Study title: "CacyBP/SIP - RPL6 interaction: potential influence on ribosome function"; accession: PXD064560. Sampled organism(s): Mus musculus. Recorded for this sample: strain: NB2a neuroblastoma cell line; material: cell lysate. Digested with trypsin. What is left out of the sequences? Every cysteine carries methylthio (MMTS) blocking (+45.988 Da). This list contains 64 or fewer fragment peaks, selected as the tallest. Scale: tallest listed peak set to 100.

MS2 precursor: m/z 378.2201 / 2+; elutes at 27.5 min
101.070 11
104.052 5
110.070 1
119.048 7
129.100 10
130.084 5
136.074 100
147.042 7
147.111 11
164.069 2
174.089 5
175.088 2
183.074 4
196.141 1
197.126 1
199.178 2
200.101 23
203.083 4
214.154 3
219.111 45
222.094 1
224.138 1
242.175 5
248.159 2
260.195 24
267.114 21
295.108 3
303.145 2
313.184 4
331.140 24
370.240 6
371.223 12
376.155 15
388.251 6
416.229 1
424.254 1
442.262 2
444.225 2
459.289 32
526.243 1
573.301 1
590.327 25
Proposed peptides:
- AQPAQLK 98%
Formula: C33H58N10O10; Precursor mass error: -10.7 ppm; Bonds covered: 5 of 6; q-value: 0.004; Precursor neutral mass: 754.426 Da
Assignments: Imm-Q at 101.070, y_1-H2O at 129.100, y_1-NH3 at 130.084, y_1 at 147.111, b_2-NH3 at 183.074, b_2 at 200.101, y_2 at 260.195, internal-AQL at 313.184, y_3-H2O at 370.240, y_3-NH3 at 371.223, y_3 at 388.251, y_4-NH3 at 442.262, y_4 at 459.289